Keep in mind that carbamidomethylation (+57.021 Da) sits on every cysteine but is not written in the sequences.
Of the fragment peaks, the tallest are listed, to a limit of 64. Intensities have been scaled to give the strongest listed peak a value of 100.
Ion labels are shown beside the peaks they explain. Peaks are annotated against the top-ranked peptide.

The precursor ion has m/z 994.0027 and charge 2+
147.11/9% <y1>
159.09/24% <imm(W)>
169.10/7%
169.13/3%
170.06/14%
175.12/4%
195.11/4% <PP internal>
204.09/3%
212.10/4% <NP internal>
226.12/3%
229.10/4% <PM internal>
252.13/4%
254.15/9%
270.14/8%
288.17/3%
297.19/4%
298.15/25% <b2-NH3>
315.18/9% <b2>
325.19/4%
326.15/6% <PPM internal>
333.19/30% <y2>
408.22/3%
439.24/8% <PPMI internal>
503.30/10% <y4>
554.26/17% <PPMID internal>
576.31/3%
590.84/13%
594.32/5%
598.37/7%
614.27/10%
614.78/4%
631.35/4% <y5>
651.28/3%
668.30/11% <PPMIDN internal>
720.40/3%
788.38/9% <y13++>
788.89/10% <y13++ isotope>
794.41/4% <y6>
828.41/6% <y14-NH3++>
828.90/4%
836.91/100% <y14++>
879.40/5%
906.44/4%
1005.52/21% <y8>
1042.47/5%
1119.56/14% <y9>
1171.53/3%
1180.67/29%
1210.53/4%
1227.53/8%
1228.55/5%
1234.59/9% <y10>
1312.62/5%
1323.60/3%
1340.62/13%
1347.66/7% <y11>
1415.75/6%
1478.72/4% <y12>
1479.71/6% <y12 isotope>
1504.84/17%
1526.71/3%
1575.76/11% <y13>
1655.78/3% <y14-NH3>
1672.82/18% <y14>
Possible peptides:
* WKPPMIDNPNYQGIWK (confidence 0.99)
Modified residues: none
Theoretical neutral mass: 1985.9822 Da
Error: +4.4 ppm
Bond coverage: 12 of 15
Organism: Mus musculus
Neutral mass: 1985.991 Da
Residues the ladder does not order: W1-K2, P9-N10, G13-I14

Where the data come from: Sampled organism(s): Mus musculus. Recorded for this sample: material: whole brain; genotype: microglia-specific Grb2 knockout (Cx3cr1-Cre Grb2 fl/fl); health: hydrocephalus. Digestion of the proteins employed trypsin. The spectra come from Q Exactive Plus, and fragmentation was by HCD.